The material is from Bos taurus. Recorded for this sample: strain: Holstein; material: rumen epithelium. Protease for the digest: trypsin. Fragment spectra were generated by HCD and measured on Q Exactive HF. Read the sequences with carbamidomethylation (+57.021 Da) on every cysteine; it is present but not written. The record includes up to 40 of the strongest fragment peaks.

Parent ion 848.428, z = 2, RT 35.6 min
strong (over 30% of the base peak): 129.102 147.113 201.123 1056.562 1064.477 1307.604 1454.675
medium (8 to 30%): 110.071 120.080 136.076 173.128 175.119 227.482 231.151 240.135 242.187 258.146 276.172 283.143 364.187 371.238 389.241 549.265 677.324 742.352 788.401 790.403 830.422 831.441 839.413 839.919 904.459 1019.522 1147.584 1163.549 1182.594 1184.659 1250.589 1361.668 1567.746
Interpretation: KLFGSVCNIQCLEK [99%]
Modified residues: only the fixed ones
Molecular formula: C73H122N20O22S2
Backbone bonds with an ion: 11 of 13
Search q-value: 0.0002
Precursor neutral mass: 1694.841 Da
Order taken from the database: F3-G4, L12-E13
Labelled peaks:
147.113  y1
389.241  y3
549.265  y4
677.324  y5
790.403  y6
904.459  y7
1064.477  y8
1163.549  y9
1250.589  y10
1454.675  y12
1567.746  y13
242.187  b2
1019.522  b9
1147.584  b10
1307.604  b11
129.102  y1-H2O
258.146  y2-H2O
371.238  b3-H2O
839.413  precursor-H2O^2
839.919  precursor-NH3^2
120.080  imm. F